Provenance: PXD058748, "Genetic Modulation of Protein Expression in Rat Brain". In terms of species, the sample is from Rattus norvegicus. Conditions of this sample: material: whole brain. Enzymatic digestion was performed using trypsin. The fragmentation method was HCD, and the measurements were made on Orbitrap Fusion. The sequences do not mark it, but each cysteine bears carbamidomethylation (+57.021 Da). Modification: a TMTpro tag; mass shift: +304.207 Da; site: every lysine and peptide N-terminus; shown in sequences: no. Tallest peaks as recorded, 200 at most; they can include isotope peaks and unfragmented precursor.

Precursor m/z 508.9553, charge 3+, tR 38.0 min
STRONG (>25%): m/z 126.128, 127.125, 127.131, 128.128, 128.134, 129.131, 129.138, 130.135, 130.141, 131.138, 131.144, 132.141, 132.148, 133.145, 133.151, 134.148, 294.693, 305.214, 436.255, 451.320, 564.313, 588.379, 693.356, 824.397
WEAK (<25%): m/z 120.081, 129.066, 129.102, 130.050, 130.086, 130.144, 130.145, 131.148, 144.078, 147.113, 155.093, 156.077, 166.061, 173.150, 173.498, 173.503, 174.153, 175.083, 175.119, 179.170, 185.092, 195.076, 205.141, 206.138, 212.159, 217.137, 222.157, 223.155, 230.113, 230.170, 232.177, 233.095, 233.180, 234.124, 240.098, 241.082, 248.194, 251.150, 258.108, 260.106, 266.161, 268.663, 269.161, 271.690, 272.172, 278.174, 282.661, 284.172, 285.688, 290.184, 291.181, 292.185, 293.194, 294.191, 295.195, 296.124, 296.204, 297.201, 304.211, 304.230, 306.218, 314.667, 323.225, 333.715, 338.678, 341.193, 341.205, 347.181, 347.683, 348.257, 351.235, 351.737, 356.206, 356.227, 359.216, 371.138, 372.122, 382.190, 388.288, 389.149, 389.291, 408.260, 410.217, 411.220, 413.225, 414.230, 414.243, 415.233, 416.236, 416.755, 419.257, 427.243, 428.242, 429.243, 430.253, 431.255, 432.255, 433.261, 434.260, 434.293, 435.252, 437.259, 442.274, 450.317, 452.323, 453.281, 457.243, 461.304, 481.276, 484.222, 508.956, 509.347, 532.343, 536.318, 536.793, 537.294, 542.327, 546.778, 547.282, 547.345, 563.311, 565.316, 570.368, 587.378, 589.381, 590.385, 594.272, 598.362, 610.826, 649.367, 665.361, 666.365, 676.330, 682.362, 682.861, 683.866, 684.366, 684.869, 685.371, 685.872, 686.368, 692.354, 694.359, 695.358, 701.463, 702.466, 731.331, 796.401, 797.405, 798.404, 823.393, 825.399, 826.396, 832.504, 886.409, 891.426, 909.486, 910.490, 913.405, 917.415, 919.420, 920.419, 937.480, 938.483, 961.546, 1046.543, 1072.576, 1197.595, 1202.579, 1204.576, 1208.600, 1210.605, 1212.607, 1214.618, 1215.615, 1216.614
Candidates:
* MQEMLHK - very high, 99%
Elemental formula: C54[13C]14H115N13[15N]4O17S2
Theoretical neutral mass: 1523.8449 Da
Mass error: -0.6 ppm
Bond coverage: 6 of 6
Order not fixed by the main ion series: none
Annotated peaks:
126.13 → reporter ion
127.13 → reporter ion
127.13 → reporter ion
128.13 → reporter ion
128.13 → reporter ion
129.13 → reporter ion
129.14 → reporter ion
130.14 → reporter ion
130.14 → reporter ion
130.14 → reporter ion
130.15 → reporter ion
131.14 → reporter ion
131.14 → reporter ion
131.15 → reporter ion
132.14 → reporter ion
132.15 → reporter ion
133.15 → reporter ion
133.15 → reporter ion
134.15 → reporter ion
223.16 → internal LH-28
230.11 → internal QE-28
240.10 → internal QE-18
251.15 → internal LH
258.11 → internal QE
278.17 → y4(3+)
294.69 → y2(2+)
295.20 → y2(2+)+i
305.21 → cleaved tag
306.22 → cleaved tag+i
351.24 → y3(2+)
351.74 → y3(2+)+i
371.14 → internal QEM-18
382.19 → internal MLH
389.15 → internal QEM
408.26 → a1
416.76 → y4(2+)
434.29 → y1-17
436.26 → b1
437.26 → b1+i
451.32 → y1
452.32 → y1+i
481.28 → y5(2+)
508.96 → precursor(3+)
536.32 → a2
536.79 → y6-17(2+)
537.29 → y6-17(2+)+i
547.28 → b2-17
564.31 → b2
565.32 → b2+i
570.37 → y2-18
588.38 → y2
589.38 → y2+i
590.39 → y2+2i
665.36 → a3
666.37 → a3+i
676.33 → b3-17
693.36 → b3
694.36 → b3+i
695.36 → b3+2i
701.46 → y3
702.47 → y3+i
796.40 → a4
797.41 → a4+i
798.40 → a4+2i
824.40 → b4
825.40 → b4+i
826.40 → b4+2i
832.50 → y4
909.49 → a5
910.49 → a5+i
937.48 → b5
938.48 → b5+i
961.55 → y5
1072.58 → y6-17